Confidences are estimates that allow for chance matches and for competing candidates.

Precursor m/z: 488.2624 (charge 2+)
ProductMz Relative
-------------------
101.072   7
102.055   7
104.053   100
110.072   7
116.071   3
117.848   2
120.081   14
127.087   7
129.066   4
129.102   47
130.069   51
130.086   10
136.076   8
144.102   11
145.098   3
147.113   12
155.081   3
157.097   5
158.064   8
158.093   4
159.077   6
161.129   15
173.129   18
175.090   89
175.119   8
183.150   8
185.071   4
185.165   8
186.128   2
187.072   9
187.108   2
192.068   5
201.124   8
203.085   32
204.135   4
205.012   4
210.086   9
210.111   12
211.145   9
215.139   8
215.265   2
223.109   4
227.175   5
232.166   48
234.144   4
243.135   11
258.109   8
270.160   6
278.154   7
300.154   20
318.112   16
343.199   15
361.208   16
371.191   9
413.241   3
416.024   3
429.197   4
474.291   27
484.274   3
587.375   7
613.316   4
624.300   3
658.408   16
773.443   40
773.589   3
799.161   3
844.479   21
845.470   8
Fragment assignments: 104.05 immonium M, 129.10 y1-H2O, 130.09 y1-NH3, 147.11 y1, 159.08 internal-AD-CO, 175.09 a2, 185.07 b2-H2O, 187.07 internal-AD, 201.12 y2-NH3, 203.09 b2, 227.18 internal-IL, 258.11 internal-ADA, 300.15 internal-DAI, 318.11 b3, 343.20 y3-H2O, 361.21 y3, 371.19 internal-ADAI, 413.24 internal-DAIL, 474.29 y4, 587.38 y5, 658.41 y6, 773.44 y7, 844.48 y8
ID: MADAILE[Methyl]AK
ID confidence: 25%

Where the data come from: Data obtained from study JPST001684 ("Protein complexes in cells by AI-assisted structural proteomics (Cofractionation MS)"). The sample was prepared from Bacillus subtilis subsp. subtilis str. 168. Conditions of this sample: strain: 168. enzyme=trypsin. What were the spectra measured on? Q Exactive.